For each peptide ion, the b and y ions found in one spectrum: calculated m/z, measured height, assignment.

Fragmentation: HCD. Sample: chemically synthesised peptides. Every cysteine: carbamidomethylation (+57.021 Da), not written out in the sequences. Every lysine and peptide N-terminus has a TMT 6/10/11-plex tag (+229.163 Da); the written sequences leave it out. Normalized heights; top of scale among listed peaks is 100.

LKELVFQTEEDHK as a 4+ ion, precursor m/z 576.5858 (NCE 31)
257.171	49	y2++
314.684	21	y3++
343.254	3	b1
350.760	3	b2++
376.276	54	y1
379.206	11	y4++
415.281	20	b3++
443.727	5	y5++
471.823	41	b4++
494.251	9	y6++
513.335	42	y2
521.357	100	b5++
594.891	60	b6++
628.362	20	y3
631.814	4	y8++
643.356	6	b12+++
654.363	1	y12+++
658.921	43	b7++
681.349	2	y9++
709.445	17	b8++
757.404	14	y4
773.966	13	b9++
829.555	1	b3
838.487	7	b10++
886.447	7	y5
896.001	19	b11++
942.639	2	b4
987.494	6	y6
1041.707	4	b5

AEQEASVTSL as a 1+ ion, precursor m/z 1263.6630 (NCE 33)
301.207	19	b1
430.250	37	b2
558.308	32	b3
687.351	79	b4
758.388	69	b5
845.420	100	b6
944.489	52	b7
1045.536	37	b8
1132.568	15	b9

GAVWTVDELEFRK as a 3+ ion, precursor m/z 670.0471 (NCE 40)
120.081	17	immonium F
266.692	4	y2++
287.192	30	b1
340.226	58	y3++
358.229	80	b2
376.276	91	y1
404.748	4	y4++
457.297	100	b3
461.290	35	y5++
525.811	77	y6++
532.377	3	y2
583.324	4	y7++
632.859	5	y8++
643.377	55	b4
679.445	17	y3
683.382	11	y9++
744.424	48	b5
776.422	21	y10++
808.488	7	y4
816.933	5	b12++
825.956	38	y11++
843.493	13	b6
861.475	5	y12++
921.572	9	y5
958.520	57	b7
1050.615	21	y6
1087.562	27	b8
1165.641	26	y7
1200.646	7	b9
1264.710	17	y8
1329.689	7	b10
1365.758	23	y9
1476.757	2	b11
1551.837	13	y10

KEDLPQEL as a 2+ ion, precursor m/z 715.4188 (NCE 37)
132.102	9	y1
472.794	68	b4++
486.256	18	y4
521.321	50	b5++
585.350	64	b6++
587.428	14	b1
649.871	23	b7++
716.471	9	b2
831.498	100	b3
944.582	18	b4

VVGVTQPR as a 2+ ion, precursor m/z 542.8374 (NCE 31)
175.119	19	y1
272.172	20	y2
329.239	76	b1
400.230	4	y3
428.307	31	b2
485.328	11	b3
501.278	9	y4
584.397	35	b4
600.346	6	y5
657.368	43	y6
685.445	33	b5
756.436	100	y7
813.503	69	b6

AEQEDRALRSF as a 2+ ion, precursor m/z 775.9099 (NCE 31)
301.207	5	b1
375.224	4	y6++
409.219	5	y3
430.250	14	b2
558.308	8	b3
561.289	14	y9++
593.341	6	y5
649.854	52	b9++
687.351	24	b4
693.370	54	b10++
749.442	75	y6
802.378	100	b5
864.469	11	y7
958.479	10	b6
1029.516	5	b7
1121.570	8	y9
1142.600	5	b8

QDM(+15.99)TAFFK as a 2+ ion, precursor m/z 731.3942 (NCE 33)
358.229	47	b1
376.276	46	y1
473.256	100	b2
523.344	35	y2
620.291	5	b3
670.413	30	y3
721.339	7	b4
741.450	61	y4
792.376	8	b5
842.497	21	y5
939.444	8	b6
989.533	7	y6
1086.513	7	b7
1104.560	7	y7

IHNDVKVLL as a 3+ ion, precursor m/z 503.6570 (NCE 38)
132.102	2	y1
240.660	12	b2++
245.186	3	y2
297.682	20	b3++
343.254	13	b1
344.254	2	y3
355.195	100	b4++
404.729	12	b5++
480.313	19	b2
583.358	23	b6++
583.858	13	y8++
594.356	2	b3
632.893	5	b7++
701.512	9	y4
709.383	7	b4
800.581	2	y5
808.451	2	b5
915.608	1	y6

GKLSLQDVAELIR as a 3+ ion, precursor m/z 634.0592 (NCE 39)
175.119	55	y1
288.203	6	y2
322.728	9	b2++
379.270	12	b3++
401.287	21	y3
422.786	33	b4++
479.328	15	b5++
530.330	3	y4
543.358	15	b6++
600.871	100	b7++
601.367	58	y5
650.405	27	b8++
685.924	30	b9++
700.435	27	y6
750.445	39	b10++
806.987	9	b11++
807.493	6	y12++
815.462	9	y7
863.529	6	b12++
943.521	6	y8
1143.637	3	y10

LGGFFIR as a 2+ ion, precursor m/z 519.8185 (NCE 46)
175.119	100	y1
288.203	8	y2
343.254	18	b1
400.276	11	b2
435.271	6	y3
457.297	77	b3
582.340	2	y4
604.366	85	b4
639.361	4	y5
696.383	19	y6
751.434	18	b5

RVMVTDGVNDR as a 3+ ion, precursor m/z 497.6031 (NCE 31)
175.119	73	y1
404.189	13	y3
408.752	7	b5++
466.265	100	b6++
494.776	27	b7++
544.310	13	b8++
560.279	60	y5
601.332	20	b9++
658.845	80	b10++
675.306	20	y6
776.353	20	y7

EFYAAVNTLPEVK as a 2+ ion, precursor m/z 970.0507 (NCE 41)
359.213	86	b1
376.276	67	y1
475.344	38	y2
506.281	64	b2
604.387	7	y3
669.345	69	b3
701.440	100	y4
740.382	78	b4
811.419	71	b5
814.524	9	y5
910.487	27	b6
915.571	5	y6
1024.530	20	b7
1029.614	6	y7
1125.578	8	b8
1128.683	2	y8
1199.720	1	y9
1238.662	2	b9